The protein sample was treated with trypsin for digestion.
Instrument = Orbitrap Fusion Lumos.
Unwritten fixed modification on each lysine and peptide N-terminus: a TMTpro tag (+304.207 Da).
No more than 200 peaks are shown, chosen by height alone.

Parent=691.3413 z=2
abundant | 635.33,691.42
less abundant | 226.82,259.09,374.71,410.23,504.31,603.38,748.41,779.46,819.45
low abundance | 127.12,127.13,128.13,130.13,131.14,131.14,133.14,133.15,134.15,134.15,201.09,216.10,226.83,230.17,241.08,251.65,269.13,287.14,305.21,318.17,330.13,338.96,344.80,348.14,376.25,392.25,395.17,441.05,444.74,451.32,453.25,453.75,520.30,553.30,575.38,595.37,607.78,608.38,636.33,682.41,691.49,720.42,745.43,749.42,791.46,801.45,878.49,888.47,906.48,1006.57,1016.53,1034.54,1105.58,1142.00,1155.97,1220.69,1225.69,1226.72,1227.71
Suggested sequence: SQDLASQAEE
Probability: 99%
Modifications: only the fixed ones | Molecular formula: C50[13C]7H93N13[15N]2O24 | Theoretical neutral mass: 1380.6693 Da | Error: -0.9 ppm | Specificity: one end was not made by the enzyme | Order not fixed by the main ion series: none
Assigned peaks:
| m/z | ion |
|---|---|
| 127.12 | tag reporter |
| 127.13 | tag reporter |
| 128.13 | tag reporter |
| 130.13 | tag reporter |
| 131.14 | tag reporter |
| 131.14 | tag reporter |
| 133.14 | tag reporter |
| 133.15 | tag reporter |
| 134.15 | tag reporter |
| 134.15 | tag reporter |
| 201.09 | int(AE) |
| 216.10 | int(SQ) |
| 259.09 | y2-H2O |
| 269.13 | int(ASQ-H2O) |
| 287.14 | int(ASQ) |
| 305.21 | tag ion |
| 330.13 | y3-H2O |
| 348.14 | y3 |
| 392.25 | b1 |
| 520.30 | b2 |
| 635.33 | b3 |
| 636.33 | b3 isotope |
| 720.42 | a4 |
| 748.41 | b4 |
| 749.42 | b4 isotope |
| 791.46 | a5 |
| 801.45 | b5-H2O |
| 819.45 | b5 |
| 878.49 | a6 |
| 888.47 | b6-H2O |
| 906.48 | b6 |
| 1016.53 | b7-H2O |
| 1034.54 | b7 |
| 1105.58 | b8 |